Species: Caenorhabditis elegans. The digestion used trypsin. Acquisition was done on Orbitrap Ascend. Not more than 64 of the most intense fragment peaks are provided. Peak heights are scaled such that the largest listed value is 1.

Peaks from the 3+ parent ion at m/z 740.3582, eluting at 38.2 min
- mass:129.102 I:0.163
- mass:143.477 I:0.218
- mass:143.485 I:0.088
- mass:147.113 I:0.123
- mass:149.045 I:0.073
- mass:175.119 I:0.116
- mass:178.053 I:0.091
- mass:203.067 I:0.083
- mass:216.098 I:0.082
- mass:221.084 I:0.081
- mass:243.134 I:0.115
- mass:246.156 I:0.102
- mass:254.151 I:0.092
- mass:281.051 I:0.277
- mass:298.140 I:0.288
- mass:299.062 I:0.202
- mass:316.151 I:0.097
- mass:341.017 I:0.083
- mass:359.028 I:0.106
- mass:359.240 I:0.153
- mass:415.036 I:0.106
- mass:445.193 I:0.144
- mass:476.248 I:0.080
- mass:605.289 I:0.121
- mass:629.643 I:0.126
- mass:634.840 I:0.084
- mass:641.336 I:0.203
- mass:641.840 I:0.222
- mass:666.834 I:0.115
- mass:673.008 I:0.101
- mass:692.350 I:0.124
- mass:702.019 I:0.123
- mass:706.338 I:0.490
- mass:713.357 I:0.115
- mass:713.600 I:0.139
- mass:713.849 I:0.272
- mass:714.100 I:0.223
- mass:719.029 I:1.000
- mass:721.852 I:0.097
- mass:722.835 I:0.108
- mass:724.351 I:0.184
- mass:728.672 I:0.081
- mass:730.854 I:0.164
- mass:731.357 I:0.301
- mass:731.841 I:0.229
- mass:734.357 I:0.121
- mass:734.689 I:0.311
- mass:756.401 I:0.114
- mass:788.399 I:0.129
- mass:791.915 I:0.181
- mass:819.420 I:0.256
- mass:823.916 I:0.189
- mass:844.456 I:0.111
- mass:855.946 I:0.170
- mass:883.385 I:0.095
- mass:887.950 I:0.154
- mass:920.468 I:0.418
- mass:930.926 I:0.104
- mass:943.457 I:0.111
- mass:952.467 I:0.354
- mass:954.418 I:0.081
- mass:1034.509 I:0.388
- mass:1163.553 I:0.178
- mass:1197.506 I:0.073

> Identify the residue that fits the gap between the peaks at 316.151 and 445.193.
Gap: 129.042 | Match: glutamate (E) | Residue mass: 129.043

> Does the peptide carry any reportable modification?
Yes, namely oxidation on M10.

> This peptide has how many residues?
Residue count: 19.

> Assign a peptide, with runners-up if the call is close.
DSIEQAKDRM(ox)GQLEQDIAR
How sure: fairly high, 90%
Also possible: none found

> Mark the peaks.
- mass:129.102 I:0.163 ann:?
- mass:143.477 I:0.218 ann:?
- mass:143.485 I:0.088 ann:?
- mass:147.113 I:0.123 ann:?
- mass:149.045 I:0.073 ann:?
- mass:175.119 I:0.116 ann:y1
- mass:178.053 I:0.091 ann:?
- mass:203.067 I:0.083 ann:b2
- mass:216.098 I:0.082 ann:?
- mass:221.084 I:0.081 ann:?
- mass:243.134 I:0.115 ann:?
- mass:246.156 I:0.102 ann:y2
- mass:254.151 I:0.092 ann:?
- mass:281.051 I:0.277 ann:?
- mass:298.140 I:0.288 ann:b3-H2O
- mass:299.062 I:0.202 ann:?
- mass:316.151 I:0.097 ann:b3
- mass:341.017 I:0.083 ann:?
- mass:359.028 I:0.106 ann:?
- mass:359.240 I:0.153 ann:y3
- mass:415.036 I:0.106 ann:?
- mass:445.193 I:0.144 ann:b4
- mass:476.248 I:0.080 ann:?
- mass:605.289 I:0.121 ann:?
- mass:629.643 I:0.126 ann:?
- mass:634.840 I:0.084 ann:y11-CH4SO++
- mass:641.336 I:0.203 ann:?
- mass:641.840 I:0.222 ann:?
- mass:666.834 I:0.115 ann:y11++
- mass:673.008 I:0.101 ann:y17+++
- mass:692.350 I:0.124 ann:y12-CH4SO++
- mass:702.019 I:0.123 ann:y18+++
- mass:706.338 I:0.490 ann:?
- mass:713.357 I:0.115 ann:y6-H2O
- mass:713.600 I:0.139 ann:?
- mass:713.849 I:0.272 ann:?
- mass:714.100 I:0.223 ann:?
- mass:719.029 I:1.000 ann:p-CH4SO+++
- mass:721.852 I:0.097 ann:?
- mass:722.835 I:0.108 ann:?
- mass:724.351 I:0.184 ann:y12++
- mass:728.672 I:0.081 ann:?
- mass:730.854 I:0.164 ann:?
- mass:731.357 I:0.301 ann:?
- mass:731.841 I:0.229 ann:?
- mass:734.357 I:0.121 ann:p-H2O+++
- mass:734.689 I:0.311 ann:p-NH3+++
- mass:756.401 I:0.114 ann:y13-CH4SO++
- mass:788.399 I:0.129 ann:y13++
- mass:791.915 I:0.181 ann:y14-CH4SO++
- mass:819.420 I:0.256 ann:?
- mass:823.916 I:0.189 ann:y14++
- mass:844.456 I:0.111 ann:y7
- mass:855.946 I:0.170 ann:y15-CH4SO++
- mass:883.385 I:0.095 ann:?
- mass:887.950 I:0.154 ann:y15++
- mass:920.468 I:0.418 ann:y16-CH4SO++
- mass:930.926 I:0.104 ann:b16++
- mass:943.457 I:0.111 ann:y16-H2O++
- mass:952.467 I:0.354 ann:y16++
- mass:954.418 I:0.081 ann:?
- mass:1034.509 I:0.388 ann:?
- mass:1163.553 I:0.178 ann:?
- mass:1197.506 I:0.073 ann:?